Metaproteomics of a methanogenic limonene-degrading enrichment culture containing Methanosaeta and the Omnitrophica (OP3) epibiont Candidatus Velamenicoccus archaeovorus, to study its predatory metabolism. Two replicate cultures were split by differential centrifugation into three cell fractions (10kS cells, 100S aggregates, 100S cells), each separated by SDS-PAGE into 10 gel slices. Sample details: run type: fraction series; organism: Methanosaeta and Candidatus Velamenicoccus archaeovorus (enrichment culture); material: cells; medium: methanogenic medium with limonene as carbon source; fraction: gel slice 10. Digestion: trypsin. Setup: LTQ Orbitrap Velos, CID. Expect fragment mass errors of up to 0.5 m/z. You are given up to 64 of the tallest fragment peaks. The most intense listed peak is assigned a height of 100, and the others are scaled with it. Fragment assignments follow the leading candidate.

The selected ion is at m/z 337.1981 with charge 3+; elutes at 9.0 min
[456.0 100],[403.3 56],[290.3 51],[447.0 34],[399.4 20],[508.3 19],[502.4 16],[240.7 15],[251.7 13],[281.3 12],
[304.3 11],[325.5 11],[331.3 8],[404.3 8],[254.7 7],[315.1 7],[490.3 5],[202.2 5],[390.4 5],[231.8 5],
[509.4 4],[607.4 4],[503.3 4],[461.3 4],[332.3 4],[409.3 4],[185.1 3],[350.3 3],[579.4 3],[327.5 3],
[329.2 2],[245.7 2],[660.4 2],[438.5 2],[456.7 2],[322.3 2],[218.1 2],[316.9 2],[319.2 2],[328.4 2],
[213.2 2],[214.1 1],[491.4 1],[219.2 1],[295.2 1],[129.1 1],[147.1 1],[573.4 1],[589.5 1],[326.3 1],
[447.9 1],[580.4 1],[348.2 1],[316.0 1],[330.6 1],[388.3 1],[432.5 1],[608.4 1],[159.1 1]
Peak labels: y9^2 = 456.0; y4 = 403.3; y9-H2O^2 = 447.0; y8^2 = 399.4; b5 = 508.3; y5 = 502.4; y5^2 = 251.7; b6^2 = 304.3; y4 iso1 = 404.3; b5^2 = 254.7; b5-H2O = 490.3; y4^2 = 202.2; b5 iso1 = 509.4; b6 = 607.4; y5 iso1 = 503.3; a4 = 409.3; b3 = 350.3; b5-H2O^2 = 245.7; b5-H2O iso1 = 491.4; b6 iso1 = 608.4
Sequence: VLHSAVANAK [0.99]
Mods: none | Molecular formula: C44H76N14O13 | Calculated mass: 1008.5716 Da | Backbone bonds with an ion: 5 of 9 | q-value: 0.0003 | Order taken from the database: S4-A5, A7-K10